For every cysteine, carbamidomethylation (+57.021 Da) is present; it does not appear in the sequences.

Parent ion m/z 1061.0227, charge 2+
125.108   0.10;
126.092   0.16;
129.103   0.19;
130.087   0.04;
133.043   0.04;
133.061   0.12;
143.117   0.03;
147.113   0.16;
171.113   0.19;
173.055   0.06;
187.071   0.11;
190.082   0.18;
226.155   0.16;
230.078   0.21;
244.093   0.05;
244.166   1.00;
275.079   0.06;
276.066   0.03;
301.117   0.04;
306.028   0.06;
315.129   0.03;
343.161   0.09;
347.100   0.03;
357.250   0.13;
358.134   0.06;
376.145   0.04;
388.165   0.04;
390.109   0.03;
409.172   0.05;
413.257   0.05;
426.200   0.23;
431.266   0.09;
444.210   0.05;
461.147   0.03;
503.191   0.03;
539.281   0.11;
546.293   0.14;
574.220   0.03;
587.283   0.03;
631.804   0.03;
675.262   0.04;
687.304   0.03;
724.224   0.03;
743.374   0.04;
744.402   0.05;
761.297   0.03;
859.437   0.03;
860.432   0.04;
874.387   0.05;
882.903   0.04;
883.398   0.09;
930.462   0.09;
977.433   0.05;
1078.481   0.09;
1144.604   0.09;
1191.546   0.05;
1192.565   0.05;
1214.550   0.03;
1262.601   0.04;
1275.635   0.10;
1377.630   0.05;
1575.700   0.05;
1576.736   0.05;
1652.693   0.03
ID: [+42.0106]-KFLDGNEMTLADCNLLPK [85%]
PTMs: acetylation on the N-terminus; Error: +1.2 ppm; Matched intensity: 63%; Cleavages seen: 12 of 17; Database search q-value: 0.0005; Stretches of unproven order: F2-L3, G5-E7, C13-L15
Marked peaks:
129.103	y1-H2O
130.087	y1-NH3
133.043	imm(C(cam))
143.117	a1
147.113	y1
171.113	b1
173.055	internal DG
187.071	internal AD
226.155	y2-H2O
244.093	internal NE
244.166	y2
275.079	internal CN
276.066	internal DC
301.117	internal GNE
347.100	internal ADC
357.250	y3
388.165	internal CNL
390.109	internal DCN
413.257	b3-H2O
431.266	b3
461.147	internal ADCN
503.191	internal DCNL
546.293	b4
587.283	b10-H2O 2+
631.804	b11 2+
744.402	y6
859.437	y7
874.387	b15-NH3 2+
882.903	b15 2+
930.462	y8
977.433	b8
1078.481	b9
1144.604	y10
1262.601	b11
1275.635	y11
1377.630	b12

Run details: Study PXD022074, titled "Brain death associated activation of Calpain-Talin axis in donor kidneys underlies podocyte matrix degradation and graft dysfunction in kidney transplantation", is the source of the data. The sample under study is from Homo sapiens. The sample: run type: fraction series; material: kidney cortex biopsy, pooled; fraction: gel slice 18. The digestion used trypsin. Run on Q Exactive HF.